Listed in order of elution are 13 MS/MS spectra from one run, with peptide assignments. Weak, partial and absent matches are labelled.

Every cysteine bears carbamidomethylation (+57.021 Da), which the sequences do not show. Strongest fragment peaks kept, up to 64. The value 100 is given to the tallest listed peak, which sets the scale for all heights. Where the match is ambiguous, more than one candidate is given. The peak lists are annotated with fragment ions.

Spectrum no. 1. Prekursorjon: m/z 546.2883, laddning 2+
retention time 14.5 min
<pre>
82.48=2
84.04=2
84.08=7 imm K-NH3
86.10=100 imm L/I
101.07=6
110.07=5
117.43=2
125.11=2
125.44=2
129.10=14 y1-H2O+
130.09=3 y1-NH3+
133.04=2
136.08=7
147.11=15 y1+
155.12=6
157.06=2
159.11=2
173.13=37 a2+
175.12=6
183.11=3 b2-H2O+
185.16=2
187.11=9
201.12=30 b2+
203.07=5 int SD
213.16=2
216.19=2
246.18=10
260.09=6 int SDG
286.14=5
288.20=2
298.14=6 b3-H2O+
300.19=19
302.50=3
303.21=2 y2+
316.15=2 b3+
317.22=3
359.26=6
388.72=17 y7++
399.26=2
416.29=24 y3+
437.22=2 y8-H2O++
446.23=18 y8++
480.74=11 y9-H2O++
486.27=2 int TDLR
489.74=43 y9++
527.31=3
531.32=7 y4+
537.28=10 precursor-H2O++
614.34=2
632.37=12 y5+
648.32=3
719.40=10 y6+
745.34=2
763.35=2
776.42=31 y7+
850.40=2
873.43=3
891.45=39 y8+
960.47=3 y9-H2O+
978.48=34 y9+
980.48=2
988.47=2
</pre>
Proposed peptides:
1. LSDGSTDLRK (99%)
PTMs: none
Elemental formula: C44H78N14O18
Precursor error: +0.2 ppm

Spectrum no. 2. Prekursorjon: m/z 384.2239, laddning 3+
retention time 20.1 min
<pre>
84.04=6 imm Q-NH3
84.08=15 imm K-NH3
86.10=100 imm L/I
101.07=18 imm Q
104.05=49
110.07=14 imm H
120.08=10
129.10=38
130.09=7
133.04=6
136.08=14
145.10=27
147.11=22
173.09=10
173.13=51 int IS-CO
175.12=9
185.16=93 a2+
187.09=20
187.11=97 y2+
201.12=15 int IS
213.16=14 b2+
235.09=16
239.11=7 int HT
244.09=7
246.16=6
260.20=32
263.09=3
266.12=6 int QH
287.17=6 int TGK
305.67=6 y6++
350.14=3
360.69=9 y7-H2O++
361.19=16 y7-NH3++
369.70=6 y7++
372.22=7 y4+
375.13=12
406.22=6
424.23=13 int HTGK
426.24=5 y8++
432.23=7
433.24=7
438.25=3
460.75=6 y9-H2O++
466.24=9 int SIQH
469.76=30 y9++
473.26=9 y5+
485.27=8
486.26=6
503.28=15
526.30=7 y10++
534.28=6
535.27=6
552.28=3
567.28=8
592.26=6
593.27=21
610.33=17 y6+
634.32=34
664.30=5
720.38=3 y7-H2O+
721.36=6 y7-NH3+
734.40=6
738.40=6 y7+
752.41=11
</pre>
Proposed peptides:
1. VISIQHTGKPA (99%)
PTMs: none
Elemental formula: C51H87N15O15
Precursor error: -0.6 ppm

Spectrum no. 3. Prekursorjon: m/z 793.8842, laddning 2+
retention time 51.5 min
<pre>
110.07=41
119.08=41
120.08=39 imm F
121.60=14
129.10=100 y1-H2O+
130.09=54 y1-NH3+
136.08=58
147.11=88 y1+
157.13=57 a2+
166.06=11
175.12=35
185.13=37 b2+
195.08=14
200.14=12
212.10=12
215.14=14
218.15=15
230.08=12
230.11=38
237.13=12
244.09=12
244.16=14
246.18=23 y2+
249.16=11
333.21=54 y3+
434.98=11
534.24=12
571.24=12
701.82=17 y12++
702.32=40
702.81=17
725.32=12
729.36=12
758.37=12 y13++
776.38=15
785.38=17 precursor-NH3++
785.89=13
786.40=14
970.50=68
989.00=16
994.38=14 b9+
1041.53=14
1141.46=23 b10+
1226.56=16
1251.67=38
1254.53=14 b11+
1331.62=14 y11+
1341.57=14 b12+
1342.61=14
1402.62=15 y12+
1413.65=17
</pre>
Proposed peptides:
1. AIANECQANFISVK, carrying a sodium ion in place of a proton (+21.982 Da) at an undetermined site (90%)

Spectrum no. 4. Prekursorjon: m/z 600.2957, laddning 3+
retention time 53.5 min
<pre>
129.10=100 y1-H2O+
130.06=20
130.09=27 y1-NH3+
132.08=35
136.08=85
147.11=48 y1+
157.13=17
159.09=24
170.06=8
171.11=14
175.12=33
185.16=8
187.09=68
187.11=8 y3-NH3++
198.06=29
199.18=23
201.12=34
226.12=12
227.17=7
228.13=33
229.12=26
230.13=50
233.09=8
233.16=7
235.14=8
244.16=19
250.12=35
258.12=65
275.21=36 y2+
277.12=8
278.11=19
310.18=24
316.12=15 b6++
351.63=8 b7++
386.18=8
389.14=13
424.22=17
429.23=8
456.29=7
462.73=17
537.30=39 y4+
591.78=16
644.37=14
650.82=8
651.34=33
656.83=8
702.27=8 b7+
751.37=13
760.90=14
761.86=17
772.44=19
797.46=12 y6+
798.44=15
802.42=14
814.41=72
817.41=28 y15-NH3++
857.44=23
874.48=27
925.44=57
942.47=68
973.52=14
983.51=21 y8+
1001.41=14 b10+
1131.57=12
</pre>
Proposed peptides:
1. M(+15.99)MASHGALGEFLFDKK picked at isotope +1 (60%)
2. MM(+15.99)ASHGALGEFLFDKK picked at isotope +1 (30%)
Too few site-determining ions to place the modification firmly.

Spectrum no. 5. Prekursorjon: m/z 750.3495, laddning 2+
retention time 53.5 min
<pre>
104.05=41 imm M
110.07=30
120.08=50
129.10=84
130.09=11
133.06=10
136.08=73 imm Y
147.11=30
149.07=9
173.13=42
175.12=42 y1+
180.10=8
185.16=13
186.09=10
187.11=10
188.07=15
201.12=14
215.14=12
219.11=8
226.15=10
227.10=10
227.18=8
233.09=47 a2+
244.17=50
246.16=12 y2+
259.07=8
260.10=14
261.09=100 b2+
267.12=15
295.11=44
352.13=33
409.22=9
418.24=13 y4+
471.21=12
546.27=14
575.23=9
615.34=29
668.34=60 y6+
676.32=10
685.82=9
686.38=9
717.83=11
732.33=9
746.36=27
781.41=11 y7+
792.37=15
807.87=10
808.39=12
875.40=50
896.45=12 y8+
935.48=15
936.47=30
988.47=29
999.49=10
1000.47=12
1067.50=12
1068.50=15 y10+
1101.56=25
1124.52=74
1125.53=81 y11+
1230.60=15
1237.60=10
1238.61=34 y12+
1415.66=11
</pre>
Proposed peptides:
1. MEIGGDN(+0.98)LSYATAR picked at isotope +1 (80%)
2. MEIGGDNLSYATAR picked at isotope +2 (10%)
Deamidation and a 13C precursor both add about 1 Da.

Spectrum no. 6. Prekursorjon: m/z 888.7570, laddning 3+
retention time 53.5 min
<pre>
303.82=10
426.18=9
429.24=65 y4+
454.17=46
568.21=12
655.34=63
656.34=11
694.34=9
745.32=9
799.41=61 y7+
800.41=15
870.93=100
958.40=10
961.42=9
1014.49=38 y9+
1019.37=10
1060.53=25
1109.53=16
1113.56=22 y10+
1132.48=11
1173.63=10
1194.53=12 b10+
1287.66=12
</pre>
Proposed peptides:
1. LACFNSVCKNPCVVSQPCIPNAK picked at isotope +1 (60%)

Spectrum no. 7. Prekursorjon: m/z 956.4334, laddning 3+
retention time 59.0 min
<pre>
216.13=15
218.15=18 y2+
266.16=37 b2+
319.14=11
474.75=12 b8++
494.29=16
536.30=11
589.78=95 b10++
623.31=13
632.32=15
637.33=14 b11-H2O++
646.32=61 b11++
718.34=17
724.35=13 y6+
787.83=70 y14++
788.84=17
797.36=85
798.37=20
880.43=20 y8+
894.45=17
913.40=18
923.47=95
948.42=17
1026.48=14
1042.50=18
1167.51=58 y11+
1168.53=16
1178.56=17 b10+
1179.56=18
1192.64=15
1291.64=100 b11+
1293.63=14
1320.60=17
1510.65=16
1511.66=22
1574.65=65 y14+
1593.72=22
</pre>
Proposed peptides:
1. HKIDFVAHDDIPYM(+15.99)GDDGVDDLYAK picked at isotope +2 (90%)
PTMs: oxidation on M14
Elemental formula: C127H185N31O43S

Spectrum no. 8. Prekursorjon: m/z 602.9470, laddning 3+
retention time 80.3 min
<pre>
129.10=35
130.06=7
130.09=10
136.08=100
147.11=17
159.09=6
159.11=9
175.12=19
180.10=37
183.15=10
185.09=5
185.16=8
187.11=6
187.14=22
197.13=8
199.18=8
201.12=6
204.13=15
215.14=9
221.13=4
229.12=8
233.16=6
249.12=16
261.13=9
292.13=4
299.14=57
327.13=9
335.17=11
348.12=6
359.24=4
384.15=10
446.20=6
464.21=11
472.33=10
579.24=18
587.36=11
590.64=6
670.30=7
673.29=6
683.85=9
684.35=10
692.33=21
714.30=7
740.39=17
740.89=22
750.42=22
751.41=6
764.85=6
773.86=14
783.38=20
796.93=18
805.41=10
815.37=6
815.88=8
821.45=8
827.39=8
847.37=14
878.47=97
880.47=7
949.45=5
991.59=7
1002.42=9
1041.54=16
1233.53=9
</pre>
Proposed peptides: none found

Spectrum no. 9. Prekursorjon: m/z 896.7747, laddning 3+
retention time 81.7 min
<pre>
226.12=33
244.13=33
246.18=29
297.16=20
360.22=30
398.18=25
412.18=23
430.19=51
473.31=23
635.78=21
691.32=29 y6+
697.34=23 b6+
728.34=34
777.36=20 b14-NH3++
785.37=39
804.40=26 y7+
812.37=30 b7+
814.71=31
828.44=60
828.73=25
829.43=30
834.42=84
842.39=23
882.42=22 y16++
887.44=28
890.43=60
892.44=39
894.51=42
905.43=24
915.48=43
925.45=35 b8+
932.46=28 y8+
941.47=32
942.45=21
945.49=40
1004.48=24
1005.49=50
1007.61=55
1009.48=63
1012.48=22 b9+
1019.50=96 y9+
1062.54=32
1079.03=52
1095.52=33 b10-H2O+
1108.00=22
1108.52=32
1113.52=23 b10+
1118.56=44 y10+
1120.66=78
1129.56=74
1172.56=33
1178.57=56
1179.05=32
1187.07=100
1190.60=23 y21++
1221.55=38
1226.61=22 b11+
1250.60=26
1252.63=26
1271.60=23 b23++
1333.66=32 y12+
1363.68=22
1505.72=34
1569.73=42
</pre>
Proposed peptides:
1. HGNFIQDLSTLQ(+0.98)SQVSQIQEESAK (65%)
2. HGNFIQDLSTLQSQVSQIQEESAK picked at isotope +1 (25%)
3. HGNFIQDLSTLQSQ(+0.98)VSQIQEESAK (5%)

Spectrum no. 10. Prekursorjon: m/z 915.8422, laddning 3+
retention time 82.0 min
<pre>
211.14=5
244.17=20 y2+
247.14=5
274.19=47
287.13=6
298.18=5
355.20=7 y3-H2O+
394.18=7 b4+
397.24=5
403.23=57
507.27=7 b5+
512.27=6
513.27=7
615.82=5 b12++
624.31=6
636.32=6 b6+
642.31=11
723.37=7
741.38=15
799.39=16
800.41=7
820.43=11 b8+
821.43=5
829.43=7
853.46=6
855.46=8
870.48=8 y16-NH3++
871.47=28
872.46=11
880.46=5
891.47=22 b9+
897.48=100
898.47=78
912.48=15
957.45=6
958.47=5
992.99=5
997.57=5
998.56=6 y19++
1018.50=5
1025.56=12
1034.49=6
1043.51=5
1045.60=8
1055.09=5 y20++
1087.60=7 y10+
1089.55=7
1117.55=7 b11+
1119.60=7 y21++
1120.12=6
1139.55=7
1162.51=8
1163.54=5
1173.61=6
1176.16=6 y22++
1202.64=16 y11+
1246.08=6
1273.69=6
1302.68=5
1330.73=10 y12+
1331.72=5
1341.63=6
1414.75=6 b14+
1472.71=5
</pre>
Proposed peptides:
1. GQAHLELAAPELAIKDFQAVVAVEPK picked at isotope +1 (90%)
PTMs: none
Elemental formula: C125H202N32O37

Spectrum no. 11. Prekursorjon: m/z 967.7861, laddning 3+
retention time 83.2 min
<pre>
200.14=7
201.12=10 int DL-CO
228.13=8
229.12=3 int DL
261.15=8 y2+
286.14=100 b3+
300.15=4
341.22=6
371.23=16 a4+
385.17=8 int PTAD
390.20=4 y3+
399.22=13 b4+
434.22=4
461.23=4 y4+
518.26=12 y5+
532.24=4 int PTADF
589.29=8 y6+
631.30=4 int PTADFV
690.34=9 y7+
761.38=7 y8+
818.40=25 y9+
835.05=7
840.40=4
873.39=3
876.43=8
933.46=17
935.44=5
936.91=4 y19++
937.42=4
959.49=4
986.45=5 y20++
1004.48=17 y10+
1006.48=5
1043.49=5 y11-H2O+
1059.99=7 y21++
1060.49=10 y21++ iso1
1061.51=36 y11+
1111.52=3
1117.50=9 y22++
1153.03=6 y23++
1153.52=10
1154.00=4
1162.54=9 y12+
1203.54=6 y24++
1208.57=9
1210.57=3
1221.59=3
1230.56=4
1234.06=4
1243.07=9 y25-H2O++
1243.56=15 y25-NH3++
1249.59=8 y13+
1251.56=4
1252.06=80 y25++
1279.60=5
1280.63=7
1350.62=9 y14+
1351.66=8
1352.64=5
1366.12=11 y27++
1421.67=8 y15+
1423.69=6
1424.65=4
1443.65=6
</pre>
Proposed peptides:
1. AVDLPTADFVENSVATSTGWGATAGAENK with a sodium ion in place of a proton (+21.982 Da) (unlocalised) (90%)

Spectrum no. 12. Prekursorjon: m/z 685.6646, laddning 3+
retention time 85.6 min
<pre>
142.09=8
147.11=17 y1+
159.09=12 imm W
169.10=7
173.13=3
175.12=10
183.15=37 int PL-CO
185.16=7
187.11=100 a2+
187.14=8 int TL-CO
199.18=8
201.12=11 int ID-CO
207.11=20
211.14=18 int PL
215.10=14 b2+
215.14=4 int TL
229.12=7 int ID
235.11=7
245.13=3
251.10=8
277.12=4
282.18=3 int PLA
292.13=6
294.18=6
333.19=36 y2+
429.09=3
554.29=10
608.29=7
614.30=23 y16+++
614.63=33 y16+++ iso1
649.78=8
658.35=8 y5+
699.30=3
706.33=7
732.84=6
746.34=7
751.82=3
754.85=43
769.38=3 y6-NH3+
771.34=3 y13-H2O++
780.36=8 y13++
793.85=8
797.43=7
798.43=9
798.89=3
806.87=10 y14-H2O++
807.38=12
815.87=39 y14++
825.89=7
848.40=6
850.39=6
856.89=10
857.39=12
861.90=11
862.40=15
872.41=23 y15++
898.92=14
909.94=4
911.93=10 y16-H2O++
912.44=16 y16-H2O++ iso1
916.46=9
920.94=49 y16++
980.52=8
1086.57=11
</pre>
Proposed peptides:
1. DVPLATLGFTSEQPIDWK + a calcium ion in place of two protons (+37.947 Da) (site open) (40%)

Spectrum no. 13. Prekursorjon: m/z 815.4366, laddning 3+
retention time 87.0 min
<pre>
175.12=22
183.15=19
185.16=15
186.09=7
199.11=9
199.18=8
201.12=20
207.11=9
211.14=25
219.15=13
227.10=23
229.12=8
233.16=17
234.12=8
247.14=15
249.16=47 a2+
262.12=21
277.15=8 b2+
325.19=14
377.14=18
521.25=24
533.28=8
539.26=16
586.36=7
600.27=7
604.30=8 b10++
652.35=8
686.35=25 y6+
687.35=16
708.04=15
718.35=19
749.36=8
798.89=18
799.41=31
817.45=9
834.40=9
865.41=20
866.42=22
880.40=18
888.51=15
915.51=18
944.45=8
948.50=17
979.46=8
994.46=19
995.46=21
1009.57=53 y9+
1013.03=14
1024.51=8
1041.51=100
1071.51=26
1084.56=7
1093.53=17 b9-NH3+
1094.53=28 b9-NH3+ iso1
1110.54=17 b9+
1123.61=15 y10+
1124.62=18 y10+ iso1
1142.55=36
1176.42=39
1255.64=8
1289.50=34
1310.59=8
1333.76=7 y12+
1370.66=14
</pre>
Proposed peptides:
1. LYSFIDKDQPLNPLLASFFSK picked at isotope +1 (85%)
PTMs: none
Elemental formula: C117H175N25O32

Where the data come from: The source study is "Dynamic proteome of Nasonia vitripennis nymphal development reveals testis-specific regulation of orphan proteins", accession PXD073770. The sample was obtained from Nasonia vitripennis. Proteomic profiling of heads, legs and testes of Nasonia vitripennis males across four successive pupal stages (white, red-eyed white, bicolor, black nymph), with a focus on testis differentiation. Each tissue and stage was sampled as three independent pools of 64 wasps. Proteins were subjected to digestion with trypsin. MS/MS acquired on Q Exactive HF.